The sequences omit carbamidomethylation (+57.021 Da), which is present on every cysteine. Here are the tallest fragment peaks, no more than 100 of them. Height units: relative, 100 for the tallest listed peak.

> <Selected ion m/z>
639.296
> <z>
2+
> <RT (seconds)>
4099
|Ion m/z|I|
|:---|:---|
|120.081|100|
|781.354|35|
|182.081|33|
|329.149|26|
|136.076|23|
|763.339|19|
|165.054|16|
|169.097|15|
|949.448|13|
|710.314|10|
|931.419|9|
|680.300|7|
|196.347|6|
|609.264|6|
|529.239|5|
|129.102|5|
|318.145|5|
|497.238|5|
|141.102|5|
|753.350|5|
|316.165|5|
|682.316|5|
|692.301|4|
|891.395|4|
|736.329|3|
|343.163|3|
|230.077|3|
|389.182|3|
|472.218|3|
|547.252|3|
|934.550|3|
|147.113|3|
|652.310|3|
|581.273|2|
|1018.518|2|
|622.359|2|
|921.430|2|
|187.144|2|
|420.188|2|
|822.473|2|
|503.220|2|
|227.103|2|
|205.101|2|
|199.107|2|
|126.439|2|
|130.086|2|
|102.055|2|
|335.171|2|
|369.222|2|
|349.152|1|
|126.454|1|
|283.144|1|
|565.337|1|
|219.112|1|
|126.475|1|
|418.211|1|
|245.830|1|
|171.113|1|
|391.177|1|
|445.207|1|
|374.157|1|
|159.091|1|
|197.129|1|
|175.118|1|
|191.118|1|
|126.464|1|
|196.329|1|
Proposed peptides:
1. TPYGAGYAPAFY 99%
Modifications: none; Calculated mass: 1276.5764 Da; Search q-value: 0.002; Source protein: Gylcosyl hydrolase 115 C-terminal domain-containing protein (SMACR_06373, A0A8S8ZMS3); Measured neutral mass: 1276.577 Da; Residues whose order the peaks leave open: T1-P2, Y3-G6, P9-A10
Assigned peaks: 120.081: immonium F | 136.076: immonium Y | 141.102: AP-CO internal | 169.097: AP internal | 171.113: a2 | 182.081: y1 | 191.118: AF-CO internal | 199.107: b2 | 219.112: AF internal | 316.165: PAF internal | 318.145: PYG internal | 329.149: y2 | 349.152: YGAG internal | 389.182: PYGA internal | 472.218: b5-H2O | 497.238: y4 | 529.239: b6-H2O | 547.252: b6 | 609.264: PYGAGY internal | 682.316: a7 | 692.301: b7-H2O | 710.314: b7 | 753.350: a8 | 763.339: b8-H2O | 781.354: b8 | 931.419: b10-H2O | 949.448: b10

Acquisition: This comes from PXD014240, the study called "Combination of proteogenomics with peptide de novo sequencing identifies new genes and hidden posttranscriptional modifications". Biological source: Sordaria macrospora. Conditions of this sample: strain: R19027 (wild type); genotype: wild type; genome: PRJNA391581; material: mycelium; time: 7 days; medium: BMM liquid medium; method: trypsin digestion, pH 8. Cleaved with trypsin.